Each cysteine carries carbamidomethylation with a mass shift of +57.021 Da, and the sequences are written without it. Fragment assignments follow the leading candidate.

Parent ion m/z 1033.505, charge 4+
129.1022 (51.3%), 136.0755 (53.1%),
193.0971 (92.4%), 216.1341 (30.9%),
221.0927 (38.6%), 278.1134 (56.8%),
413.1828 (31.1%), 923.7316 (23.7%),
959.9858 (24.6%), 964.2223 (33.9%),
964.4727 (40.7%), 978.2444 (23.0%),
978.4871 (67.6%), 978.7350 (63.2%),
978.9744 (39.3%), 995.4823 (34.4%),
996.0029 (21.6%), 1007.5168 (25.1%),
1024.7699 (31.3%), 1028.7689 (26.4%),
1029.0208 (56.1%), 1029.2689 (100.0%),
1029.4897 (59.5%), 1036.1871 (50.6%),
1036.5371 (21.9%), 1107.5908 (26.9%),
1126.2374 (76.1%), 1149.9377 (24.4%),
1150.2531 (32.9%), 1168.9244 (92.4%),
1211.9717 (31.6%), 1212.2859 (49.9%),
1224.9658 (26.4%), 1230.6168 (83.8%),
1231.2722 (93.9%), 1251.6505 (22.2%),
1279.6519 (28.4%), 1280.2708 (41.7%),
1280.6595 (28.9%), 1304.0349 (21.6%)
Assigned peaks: {"995.48": "y(18)^2+", "1126.24": "y(32)^3+", "1168.92": "y(34)^3+ +GA", "1230.62": "y(36)^3+ +GQ", "221.09": "b(2) +GY", "278.11": "b(3) +G", "193.10": "a(2)", "136.08": "imm Y"}
Peptide: GYGYGQGAGTLSTDKGESLGIKHEEAPGHRPTTNPNASKF as its M+1 isotope, probability 55%
Precursor neutral mass: 4129.991 Da (M+1 peak)

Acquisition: Sample from Homo sapiens. Ion dissociation was performed by HCD.